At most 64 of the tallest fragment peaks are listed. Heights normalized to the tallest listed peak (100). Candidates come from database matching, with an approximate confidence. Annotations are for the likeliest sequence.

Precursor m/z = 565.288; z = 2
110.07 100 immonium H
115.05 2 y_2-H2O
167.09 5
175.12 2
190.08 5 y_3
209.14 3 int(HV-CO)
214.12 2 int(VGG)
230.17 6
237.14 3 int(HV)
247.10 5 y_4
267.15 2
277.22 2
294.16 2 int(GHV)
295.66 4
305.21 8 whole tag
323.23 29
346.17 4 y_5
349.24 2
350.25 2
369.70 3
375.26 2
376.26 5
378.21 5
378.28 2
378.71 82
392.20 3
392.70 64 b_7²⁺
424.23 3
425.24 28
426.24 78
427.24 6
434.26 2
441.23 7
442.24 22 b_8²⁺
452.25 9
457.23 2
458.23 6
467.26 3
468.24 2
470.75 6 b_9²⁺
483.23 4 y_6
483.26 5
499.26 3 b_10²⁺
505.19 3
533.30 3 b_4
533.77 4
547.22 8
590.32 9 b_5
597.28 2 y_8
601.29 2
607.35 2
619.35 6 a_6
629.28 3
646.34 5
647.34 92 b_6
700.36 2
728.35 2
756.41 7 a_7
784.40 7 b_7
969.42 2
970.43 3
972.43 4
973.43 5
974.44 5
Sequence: [TMTpro]-GGGGGGHVGGGG (99%)
Chemical formula: C39[13C]7H73N15[15N]2O16
Calculated monoisotopic mass: 1128.5597 Da
Backbone bonds with an ion: 7 of 11
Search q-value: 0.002
Order not fixed by the main ion series: G1-G4

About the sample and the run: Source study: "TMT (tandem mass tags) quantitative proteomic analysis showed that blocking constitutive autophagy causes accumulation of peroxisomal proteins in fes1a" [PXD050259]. Sample from Arabidopsis thaliana. The sample: material: seedlings; medium: MS solid medium. Protein cleavage by trypsin. These are HCD spectra acquired on Q Exactive HF.